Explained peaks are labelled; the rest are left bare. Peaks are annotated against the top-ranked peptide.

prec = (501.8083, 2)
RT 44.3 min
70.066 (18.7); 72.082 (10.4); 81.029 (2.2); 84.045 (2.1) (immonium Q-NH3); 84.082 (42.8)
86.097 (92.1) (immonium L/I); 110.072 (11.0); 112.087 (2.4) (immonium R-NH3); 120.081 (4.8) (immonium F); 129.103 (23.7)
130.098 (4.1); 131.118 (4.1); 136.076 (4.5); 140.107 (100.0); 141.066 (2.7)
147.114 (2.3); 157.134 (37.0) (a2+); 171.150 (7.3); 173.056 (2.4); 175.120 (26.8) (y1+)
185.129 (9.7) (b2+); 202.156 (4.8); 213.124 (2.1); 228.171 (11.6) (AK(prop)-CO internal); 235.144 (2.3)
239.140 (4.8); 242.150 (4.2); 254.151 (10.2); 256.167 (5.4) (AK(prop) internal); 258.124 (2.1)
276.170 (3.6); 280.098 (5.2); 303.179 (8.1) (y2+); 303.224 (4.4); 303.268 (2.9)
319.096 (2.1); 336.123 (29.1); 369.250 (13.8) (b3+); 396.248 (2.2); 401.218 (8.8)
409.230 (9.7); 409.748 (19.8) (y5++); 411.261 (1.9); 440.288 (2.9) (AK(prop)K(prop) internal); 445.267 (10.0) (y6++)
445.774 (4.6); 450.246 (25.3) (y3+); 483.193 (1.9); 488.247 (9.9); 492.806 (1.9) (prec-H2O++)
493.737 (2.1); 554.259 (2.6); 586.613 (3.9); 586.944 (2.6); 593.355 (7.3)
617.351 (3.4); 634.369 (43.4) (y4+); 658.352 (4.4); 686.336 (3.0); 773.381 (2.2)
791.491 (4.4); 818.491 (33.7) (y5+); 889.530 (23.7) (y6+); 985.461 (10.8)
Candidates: {"LAK(prop)K(prop)FQR": 0.90}
Mods: propionylation on K3 and propionylation on K4
Formula: C47H79N13O11
Precursor mass error: -0.2 ppm
Explained intensity: 48%
Cleavages seen: 6 of 6
Protein: DNA mismatch repair protein Msh2 (MSH2, P43246)
Location: 390-396
Protein's organism: Homo sapiens
Precursor neutral mass: 1001.602 Da
Stretches of unproven order: none

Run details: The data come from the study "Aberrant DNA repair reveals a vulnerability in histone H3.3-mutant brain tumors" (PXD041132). organism=Homo sapiens. Enzyme: trypsin. Mass spectrometer Q Exactive HF, fragmentation HCD.